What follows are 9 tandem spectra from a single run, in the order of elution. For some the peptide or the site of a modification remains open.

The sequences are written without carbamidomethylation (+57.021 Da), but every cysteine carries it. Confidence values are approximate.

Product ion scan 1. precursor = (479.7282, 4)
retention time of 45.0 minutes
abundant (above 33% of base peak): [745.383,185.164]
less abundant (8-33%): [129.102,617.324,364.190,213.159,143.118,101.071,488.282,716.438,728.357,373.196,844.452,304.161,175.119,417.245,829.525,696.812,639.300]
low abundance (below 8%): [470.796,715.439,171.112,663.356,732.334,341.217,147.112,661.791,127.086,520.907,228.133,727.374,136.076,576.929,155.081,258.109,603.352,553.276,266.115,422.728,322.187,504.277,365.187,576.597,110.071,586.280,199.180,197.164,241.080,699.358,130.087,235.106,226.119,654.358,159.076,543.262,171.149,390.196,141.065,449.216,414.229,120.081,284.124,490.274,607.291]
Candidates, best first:
- GLQGPADGDYDKLHACAK | 90%
What each peak is:
101.071  imm. Q
110.071  imm. H
129.102  y1-H2O
130.087  y1-NH3
136.076  imm. Y
143.118  a2
147.112  y1
171.112  b2
414.229  y7++
449.216  y4
520.907  y14+++
553.276  y9++
586.280  y5
639.300  b7
696.812  y12++
699.358  y6
732.334  y13++
Probable second peptide in the scan: LVQEALER, 2+, precursor 479.27. Ions: y1 175.119, b2 213.159, y2 304.161, b3 341.217, y3 417.245, y4 488.282, y5 617.324, y6 745.383, y7 844.452

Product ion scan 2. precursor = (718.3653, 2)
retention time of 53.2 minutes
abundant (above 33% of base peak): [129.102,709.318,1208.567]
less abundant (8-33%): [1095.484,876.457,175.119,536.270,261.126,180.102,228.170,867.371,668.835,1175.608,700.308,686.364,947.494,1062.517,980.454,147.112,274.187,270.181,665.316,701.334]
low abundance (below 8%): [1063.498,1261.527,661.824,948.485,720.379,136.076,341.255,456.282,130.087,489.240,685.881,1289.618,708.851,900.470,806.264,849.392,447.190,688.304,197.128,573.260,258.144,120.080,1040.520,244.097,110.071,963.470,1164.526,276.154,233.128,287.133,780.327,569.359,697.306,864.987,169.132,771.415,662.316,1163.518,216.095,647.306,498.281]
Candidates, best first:
- VKLDISDEPYEK | 75%
- VKLDLSDEPYEK | 25%
Mass alone cannot separate the I and L versions.
What each peak is (first sequence):
129.102  y1-H2O
130.087  y1-NH3
136.076  imm. Y
147.112  y1
228.170  b2
258.144  y2-H2O
276.154  y2
341.255  b3
456.282  b4
536.270  y4
569.359  b5
647.306  y5-H2O
665.316  y5
668.835  y11++
771.415  b7
780.327  y6
867.371  y7
900.470  b8
980.454  y8
1095.484  y9
1208.567  y10
1289.618  b11

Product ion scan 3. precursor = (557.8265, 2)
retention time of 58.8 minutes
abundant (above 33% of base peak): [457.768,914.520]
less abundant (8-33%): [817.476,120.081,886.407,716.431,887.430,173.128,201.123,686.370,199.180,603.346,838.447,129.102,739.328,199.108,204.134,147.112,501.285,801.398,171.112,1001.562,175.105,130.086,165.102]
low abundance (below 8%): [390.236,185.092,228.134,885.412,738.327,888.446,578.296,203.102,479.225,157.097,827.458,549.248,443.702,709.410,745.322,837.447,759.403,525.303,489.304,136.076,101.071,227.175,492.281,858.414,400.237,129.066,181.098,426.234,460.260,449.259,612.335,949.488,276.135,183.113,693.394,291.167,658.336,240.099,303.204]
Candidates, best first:
- ISPTLNVSVGK | 99%
What each peak is:
129.102  y1-H2O
130.086  y1-NH3
147.112  y1
157.097  internal-VG
171.112  internal-PT-CO
173.128  a2
181.098  internal-PT-H2O
183.113  b2-H2O
185.092  internal-SP
199.108  internal-PT
201.123  b2
204.134  y2
303.204  y3
390.236  y4
400.237  y8-H2O++
426.234  internal-PTLN
449.259  y9-NH3++
457.768  y9++
489.304  y5
492.281  y10-H2O++
501.285  y10++
525.303  internal-PTLNV
603.346  y6
612.335  internal-PTLNVS
716.431  y7
817.476  y8
1001.562  y10
Probable second peptide in the scan: AGVFCVGMGSK, 2+, precursor 556.77. Ions: b2 129.066, b3 228.134, y3 291.167, y5 479.225, y6 578.296, y7 738.327

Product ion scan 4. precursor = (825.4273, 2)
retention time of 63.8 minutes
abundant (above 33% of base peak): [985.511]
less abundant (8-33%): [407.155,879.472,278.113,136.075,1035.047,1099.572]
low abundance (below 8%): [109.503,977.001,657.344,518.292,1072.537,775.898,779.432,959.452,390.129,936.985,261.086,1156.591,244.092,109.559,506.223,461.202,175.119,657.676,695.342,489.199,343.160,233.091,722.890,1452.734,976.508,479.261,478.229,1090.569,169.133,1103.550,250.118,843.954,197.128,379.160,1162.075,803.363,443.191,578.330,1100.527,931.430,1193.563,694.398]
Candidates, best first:
- VPGGPAVIGVAEAENNR | 90%
What each peak is:
169.133  a2
175.119  y1
197.128  b2
479.261  b6
578.330  b7
775.898  y16++
803.363  y7
959.452  y9
1072.537  y10
Probable second peptide in the scan: YNEVPDAELPRTESLKDTIER, 3+, precursor 825.75. Ions: b2 278.113, b3 407.155, b4 506.223, y4 518.292, y9 1090.569

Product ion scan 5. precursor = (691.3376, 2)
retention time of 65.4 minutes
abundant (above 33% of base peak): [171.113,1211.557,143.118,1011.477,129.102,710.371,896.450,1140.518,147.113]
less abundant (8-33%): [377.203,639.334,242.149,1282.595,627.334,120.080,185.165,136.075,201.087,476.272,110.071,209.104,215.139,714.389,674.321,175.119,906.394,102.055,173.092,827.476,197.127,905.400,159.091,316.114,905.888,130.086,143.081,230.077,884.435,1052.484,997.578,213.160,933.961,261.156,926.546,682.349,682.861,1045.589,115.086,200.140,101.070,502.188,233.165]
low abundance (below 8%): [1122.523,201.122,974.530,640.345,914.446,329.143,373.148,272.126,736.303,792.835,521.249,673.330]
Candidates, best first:
- VAAEDWAYVTEK | 99%
What each peak is:
102.055  imm. E
115.086  internal-AA-CO
129.102  y1-H2O
130.086  y1-NH3
136.075  imm. Y
143.081  internal-AA
143.118  a2
147.113  y1
159.091  imm. W
171.113  b2
173.092  internal-AE-CO
201.087  internal-AE
201.122  internal-VT
242.149  b3
272.126  internal-AAE
316.114  internal-AED
373.148  internal-DWA
377.203  y3
476.272  y4
639.334  y5
710.371  y6
896.450  y7
906.394  b8
1011.477  y8
1140.518  y9
1211.557  y10
1282.595  y11

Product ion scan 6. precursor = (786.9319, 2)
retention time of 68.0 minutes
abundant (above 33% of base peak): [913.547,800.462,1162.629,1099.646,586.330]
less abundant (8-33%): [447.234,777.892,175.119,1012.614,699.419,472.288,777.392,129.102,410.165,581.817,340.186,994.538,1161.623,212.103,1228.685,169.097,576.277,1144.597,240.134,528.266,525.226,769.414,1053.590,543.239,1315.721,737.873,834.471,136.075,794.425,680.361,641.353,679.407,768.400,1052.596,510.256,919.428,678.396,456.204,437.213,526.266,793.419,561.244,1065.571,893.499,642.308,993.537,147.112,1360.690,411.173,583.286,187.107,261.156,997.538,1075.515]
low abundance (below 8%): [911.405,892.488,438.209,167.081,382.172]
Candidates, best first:
- VSASESVITINPTVR | 99%
What each peak is:
169.097  b2-H2O
175.119  y1
187.107  b2
212.103  internal-NP
240.134  b3-H2O
456.204  b5-H2O
472.288  y4
543.239  b6-H2O
586.330  y5
642.308  b7-H2O
699.419  y6
800.462  y7
913.547  y8
1012.614  y9
1099.646  y10
1228.685  y11
1315.721  y12

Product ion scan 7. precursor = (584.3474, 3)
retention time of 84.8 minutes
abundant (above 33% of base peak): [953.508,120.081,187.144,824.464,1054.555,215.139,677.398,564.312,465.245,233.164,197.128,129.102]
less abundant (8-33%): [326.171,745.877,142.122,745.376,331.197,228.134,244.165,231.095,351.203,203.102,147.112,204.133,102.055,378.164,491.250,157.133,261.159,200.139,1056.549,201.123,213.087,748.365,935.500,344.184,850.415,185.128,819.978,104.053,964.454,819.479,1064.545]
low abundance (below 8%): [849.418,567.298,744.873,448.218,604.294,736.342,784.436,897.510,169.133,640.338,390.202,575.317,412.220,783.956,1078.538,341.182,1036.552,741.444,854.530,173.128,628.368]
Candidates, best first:
- IADELNKIILSPIPSK | 90%
What each peak is:
102.055  imm. E
129.102  y1-H2O
147.112  y1
157.133  a2
185.128  b2
331.197  y3
628.368  y6
741.444  y7
783.956  y14++
819.479  y15++
819.978  y15++ isotope
854.530  y8
897.510  b8
Probable second peptide in the scan: ITEFLVNFGK, 2+, precursor 584.32. Ions: y2 204.133, b2 215.139, y3 351.203, y4 465.245, b4 491.250, y5 564.312, y6 677.398, y7 824.464, y8 953.508, y9 1054.555

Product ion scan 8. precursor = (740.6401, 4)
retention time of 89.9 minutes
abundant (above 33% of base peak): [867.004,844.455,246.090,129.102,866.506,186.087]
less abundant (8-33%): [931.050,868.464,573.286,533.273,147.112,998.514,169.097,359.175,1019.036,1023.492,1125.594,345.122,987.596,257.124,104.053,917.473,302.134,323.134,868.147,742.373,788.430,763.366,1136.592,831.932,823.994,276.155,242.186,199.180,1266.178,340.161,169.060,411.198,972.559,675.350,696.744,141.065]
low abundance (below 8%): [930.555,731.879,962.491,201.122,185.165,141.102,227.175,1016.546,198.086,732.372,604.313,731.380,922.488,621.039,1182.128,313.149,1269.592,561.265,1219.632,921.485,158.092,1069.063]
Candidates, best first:
- ANATAPAINVLETEKEYKVELAAPGMTK | 99%
What each peak is:
104.053  imm. M
129.102  y1-H2O
147.112  y1
158.092  a2
169.060  b2-NH3
186.087  b2
257.124  b3
340.161  b4-H2O
411.198  b5-H2O
533.273  y5
604.313  y6
675.350  y7
788.430  y8
844.455  y23+++
868.147  y24+++
917.473  y9
962.491  y17++
1016.546  y10
1019.036  y18++
1125.594  y20++
1182.128  y21++
1266.178  y23++

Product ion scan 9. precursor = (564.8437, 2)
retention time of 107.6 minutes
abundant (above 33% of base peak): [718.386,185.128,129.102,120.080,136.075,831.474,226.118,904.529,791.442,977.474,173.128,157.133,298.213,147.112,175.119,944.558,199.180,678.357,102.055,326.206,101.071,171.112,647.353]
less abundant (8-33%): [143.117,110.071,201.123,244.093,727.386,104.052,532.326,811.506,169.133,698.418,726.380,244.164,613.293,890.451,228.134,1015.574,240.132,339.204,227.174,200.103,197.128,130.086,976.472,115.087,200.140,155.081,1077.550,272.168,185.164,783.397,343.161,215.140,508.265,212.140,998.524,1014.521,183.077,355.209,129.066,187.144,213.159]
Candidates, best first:
- LALLADFLPR | 99%
What each peak is:
120.080  imm. F
157.133  a2
175.119  y1
185.128  b2
272.168  y2
298.213  b3
532.326  y4
647.353  y5
718.386  y6
831.474  y7
944.558  y8
Probable second peptide in the scan: IGTVGDAVSYIEEHAK, 3+, precursor 563.62. Ions: y1 147.112, b2 171.112, y3 355.209, y5 613.293, y6 726.380, y8 976.472

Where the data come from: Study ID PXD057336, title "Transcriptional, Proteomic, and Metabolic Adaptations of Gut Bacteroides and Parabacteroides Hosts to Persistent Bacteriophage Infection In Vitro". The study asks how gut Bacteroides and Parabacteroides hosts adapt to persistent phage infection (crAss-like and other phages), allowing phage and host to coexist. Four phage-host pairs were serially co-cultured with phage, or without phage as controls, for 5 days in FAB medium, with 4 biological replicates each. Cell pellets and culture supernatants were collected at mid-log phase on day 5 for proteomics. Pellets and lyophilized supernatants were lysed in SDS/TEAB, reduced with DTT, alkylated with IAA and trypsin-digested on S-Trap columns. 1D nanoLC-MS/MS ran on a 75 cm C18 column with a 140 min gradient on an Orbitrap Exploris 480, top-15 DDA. enzyme=trypsin. Data were collected with HCD fragmentation on Orbitrap Exploris 480.